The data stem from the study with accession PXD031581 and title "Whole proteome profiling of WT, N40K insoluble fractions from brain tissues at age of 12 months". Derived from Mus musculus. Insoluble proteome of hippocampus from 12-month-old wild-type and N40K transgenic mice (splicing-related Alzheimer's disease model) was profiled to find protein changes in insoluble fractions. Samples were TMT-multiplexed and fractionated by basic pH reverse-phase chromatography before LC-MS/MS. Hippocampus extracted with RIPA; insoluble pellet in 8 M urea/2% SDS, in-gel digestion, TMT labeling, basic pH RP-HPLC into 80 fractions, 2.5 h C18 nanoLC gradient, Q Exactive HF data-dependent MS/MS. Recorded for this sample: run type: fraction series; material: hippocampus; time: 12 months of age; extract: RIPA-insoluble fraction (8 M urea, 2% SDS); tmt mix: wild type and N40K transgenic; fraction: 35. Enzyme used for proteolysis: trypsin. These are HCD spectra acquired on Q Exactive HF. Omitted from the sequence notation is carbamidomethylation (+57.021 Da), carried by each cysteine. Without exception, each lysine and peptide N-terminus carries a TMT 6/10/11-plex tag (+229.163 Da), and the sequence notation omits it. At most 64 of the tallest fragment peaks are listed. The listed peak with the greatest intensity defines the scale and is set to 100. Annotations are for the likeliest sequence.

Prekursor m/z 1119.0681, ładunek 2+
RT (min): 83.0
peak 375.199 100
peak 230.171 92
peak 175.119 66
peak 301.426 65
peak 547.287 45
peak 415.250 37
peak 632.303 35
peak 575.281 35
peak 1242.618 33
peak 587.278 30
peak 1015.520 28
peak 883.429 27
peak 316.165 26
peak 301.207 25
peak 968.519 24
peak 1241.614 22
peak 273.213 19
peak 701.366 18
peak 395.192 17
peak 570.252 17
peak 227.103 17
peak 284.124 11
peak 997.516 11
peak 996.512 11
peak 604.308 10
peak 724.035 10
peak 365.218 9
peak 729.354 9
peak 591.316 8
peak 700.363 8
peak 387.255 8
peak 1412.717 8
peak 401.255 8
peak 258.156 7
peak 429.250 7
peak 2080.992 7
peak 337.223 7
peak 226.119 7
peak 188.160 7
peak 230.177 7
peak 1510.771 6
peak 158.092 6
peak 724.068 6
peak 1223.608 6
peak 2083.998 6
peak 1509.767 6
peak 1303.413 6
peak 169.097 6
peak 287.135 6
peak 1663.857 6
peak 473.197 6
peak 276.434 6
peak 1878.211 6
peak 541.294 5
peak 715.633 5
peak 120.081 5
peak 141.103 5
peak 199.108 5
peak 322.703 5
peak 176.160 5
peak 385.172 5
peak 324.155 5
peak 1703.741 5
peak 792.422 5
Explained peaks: 175.119: y1, 375.199: y3, 587.278: y5, 700.363: y6, 1015.520: y9, 1241.614: y11, 301.207: b1, 415.250: b2, 575.281: b3, 632.303: b4, 729.354: b5, 883.429: b7, 996.512: b8, 158.092: y1-NH3, 287.135: y2-NH3, 473.197: y4-NH3, 570.252: y5-NH3, 997.516: y9-H2O, 1223.608: y11-H2O, 273.213: a1, 387.255: a2, 547.287: a3, 604.308: a4, 968.519: a8, 141.103: PA-CO internal, 169.097: PA internal, 199.108: PE-CO internal, 227.103: PE internal, 284.124: PDA internal, 316.165: PAF internal, 324.155: PEP internal, 365.218: PPGL internal, 395.192: PEPA internal, 429.250: PAFL internal, 591.316: PPGLPE internal, 120.081: imm F, 230.171: tag ion, 1242.618: y11 isotope
Peptide matches: {"ANCGPPGLPEPAFLPDAER": "99%"}
PTMs: only the fixed ones
Molecular formula: C96[13C]4H154N25[15N]O30S
Explained intensity: 78%
Bonds covered: 12 of 18
Source protein: Centrosomal protein of 170 kDa protein B (Cep170b, Q80U49)
Taxon: Mus musculus
Neutral mass: 2236.122 Da